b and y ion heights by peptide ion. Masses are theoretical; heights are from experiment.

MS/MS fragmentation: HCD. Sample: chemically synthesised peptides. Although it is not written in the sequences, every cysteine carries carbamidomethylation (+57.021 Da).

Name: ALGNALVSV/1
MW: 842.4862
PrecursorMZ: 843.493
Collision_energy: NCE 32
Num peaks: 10
185.128 26 b2
205.118 10 y2
242.150 5 b3
304.187 3 y3
356.193 64 b4
417.271 2 y4
427.230 100 b5
540.314 41 b6
639.382 13 b7
726.414 5 b8

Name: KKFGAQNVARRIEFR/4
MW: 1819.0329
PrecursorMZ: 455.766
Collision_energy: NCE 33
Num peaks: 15
129.102 43 b2++
175.119 6 y1
231.147 2 b4++
257.197 2 b2
322.187 9 y2
430.246 2 y10+++
453.925 2 y11+++
472.932 18 y12+++
521.955 100 y13+++
564.314 2 y4
564.653 49 y14+++
680.384 1 y11++
708.895 7 y12++
774.426 4 b7
782.429 6 y13++

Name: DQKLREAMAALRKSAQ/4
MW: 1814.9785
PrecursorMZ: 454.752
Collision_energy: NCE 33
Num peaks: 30
147.076 77 y1
218.114 8 y2
244.093 25 b2
321.190 4 b5++
351.716 3 y6++
385.711 4 b6++
387.235 5 y7++
421.230 10 b7++
422.754 19 y8++
433.241 5 y4
444.579 19 y12+++
461.922 10 b12+++
482.273 57 y13+++
485.272 3 b4
486.750 6 b8++
488.274 12 y9++
504.621 5 b13+++
522.269 9 b9++
523.792 6 y10++
524.972 100 y14+++
533.631 4 b14+++
557.310 8 b15+++
557.787 3 b10++
567.658 6 y15+++
588.314 4 y11++
589.342 3 y5
702.426 4 y6
756.427 3 b13++
773.463 4 y7
844.500 3 y8

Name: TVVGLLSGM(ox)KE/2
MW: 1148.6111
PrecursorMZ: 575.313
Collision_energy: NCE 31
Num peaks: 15
148.060 3 y1
201.123 100 b2
276.155 7 y2
300.192 10 b3
357.213 14 b4
397.210 2 y7++
423.191 2 y3
470.297 7 b5
475.255 13 y9++
480.212 14 y4
567.244 39 y5
680.328 34 y6
793.412 12 y7
850.434 51 y8
949.502 72 y9

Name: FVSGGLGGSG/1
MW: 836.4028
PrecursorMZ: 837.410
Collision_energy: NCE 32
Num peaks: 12
163.071 28 y2
220.093 22 y3
247.144 88 b2
277.114 64 y4
334.176 31 b3
390.198 67 y5
447.220 48 y6
448.219 100 b5
504.241 56 y7
561.303 33 b6
591.273 69 y8
618.325 20 b7

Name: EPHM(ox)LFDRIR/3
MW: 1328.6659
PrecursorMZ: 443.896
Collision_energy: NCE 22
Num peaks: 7
175.119 9 y1
222.656 32 y3++
227.103 9 b2
353.703 14 y5++
410.245 36 y6++
483.763 73 y7++
552.293 100 y8++

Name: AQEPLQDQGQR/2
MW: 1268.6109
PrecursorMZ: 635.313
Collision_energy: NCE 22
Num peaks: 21
175.119 4 y1
200.103 48 b2
303.178 2 y2
329.146 63 b3
360.199 8 y3
422.717 1 y7++
426.198 1 b4
471.244 51 y8++
488.258 8 y4
535.765 33 y9++
539.282 4 b5
599.794 4 y10++
603.284 15 y5
667.341 6 b6
731.343 9 y6
782.368 3 b7
844.427 3 y7
910.427 3 b8
941.480 100 y8
1070.522 32 y9
1095.506 2 b10

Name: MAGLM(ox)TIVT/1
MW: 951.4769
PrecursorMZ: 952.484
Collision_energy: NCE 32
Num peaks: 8
203.085 37 b2
219.134 5 y2
260.106 100 b3
373.190 95 b4
520.226 54 b5
621.273 46 b6
734.358 26 b7
833.426 7 b8

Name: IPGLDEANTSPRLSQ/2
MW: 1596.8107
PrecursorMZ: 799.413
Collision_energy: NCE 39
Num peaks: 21
147.076 14 y1
211.144 19 b2
234.108 11 y2
268.166 100 b3
347.193 3 y3
381.250 3 b4
496.277 5 b5
503.294 7 y4
600.346 66 y5
625.319 3 b6
626.320 1 b12++
687.378 51 y6
742.871 12 y14++
788.426 47 y7
902.469 65 y8
973.506 78 y9
1102.549 62 y10
1217.576 59 y11
1330.660 16 y12
1387.681 61 y13
1484.734 15 y14

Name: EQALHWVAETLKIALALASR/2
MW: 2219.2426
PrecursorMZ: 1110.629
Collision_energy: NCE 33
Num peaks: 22
175.119 36 y1
258.108 9 b2
329.146 43 b3
446.272 8 y4
517.309 8 y5
579.289 73 b5
701.430 31 y7
765.368 64 b6
814.515 30 y8
821.488 14 y15++
864.436 39 b7
890.017 75 y16++
935.473 9 b8
942.609 31 y9
946.559 14 y17++
1055.693 14 y10
1156.741 42 y11
1285.784 41 y12
1356.821 100 y13
1455.889 97 y14
1641.969 55 y15
1779.028 10 y16

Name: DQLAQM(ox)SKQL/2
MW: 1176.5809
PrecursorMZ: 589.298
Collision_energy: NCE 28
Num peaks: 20
132.102 4 y1
244.093 100 b2
260.160 9 y2
357.177 34 b3
375.694 1 y6++
388.255 5 y3
428.214 10 b4
459.721 2 b8++
467.755 5 y8++
475.287 7 y4
523.750 5 b9++
556.273 3 b5
622.323 10 y5
703.308 5 b6
750.381 12 y6
790.340 3 b7
821.419 35 y7
918.435 6 b8
934.503 22 y8
1046.494 3 b9

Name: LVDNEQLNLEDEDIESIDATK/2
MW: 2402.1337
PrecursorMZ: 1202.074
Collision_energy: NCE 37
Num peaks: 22
147.113 29 y1
213.160 37 b2
248.160 47 y2
319.198 61 y3
328.187 24 b3
434.225 100 y4
442.230 16 b4
547.309 36 y5
571.272 42 b5
634.341 88 y6
763.383 54 y7
796.370 3 y14++
812.415 6 b7
876.467 27 y8
926.458 6 b8
991.494 19 y9
1120.537 11 y10
1235.564 20 y11
1364.606 22 y12
1477.690 9 y13
1591.733 10 y14
1704.817 7 y15

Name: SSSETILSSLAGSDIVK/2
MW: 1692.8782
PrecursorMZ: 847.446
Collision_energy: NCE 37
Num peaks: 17
147.113 27 y1
175.071 19 b2
246.181 33 y2
359.265 20 y3
391.146 6 b4
474.292 19 y4
492.194 27 b5
561.324 21 y5
605.278 6 b6
618.346 54 y6
689.383 65 y7
802.467 29 y8
889.499 42 y9
976.531 100 y10
1089.615 94 y11
1202.699 27 y12
1303.747 16 y13

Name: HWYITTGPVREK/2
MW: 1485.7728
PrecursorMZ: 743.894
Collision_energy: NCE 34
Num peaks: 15
324.146 100 b2
432.257 3 y3
487.209 21 b3
600.293 6 b4
606.320 1 b10++
628.378 6 y5
670.841 3 b11++
675.364 5 y11++
685.399 16 y6
701.341 1 b5
786.447 15 y7
887.495 40 y8
1000.579 39 y9
1163.642 93 y10
1349.721 29 y11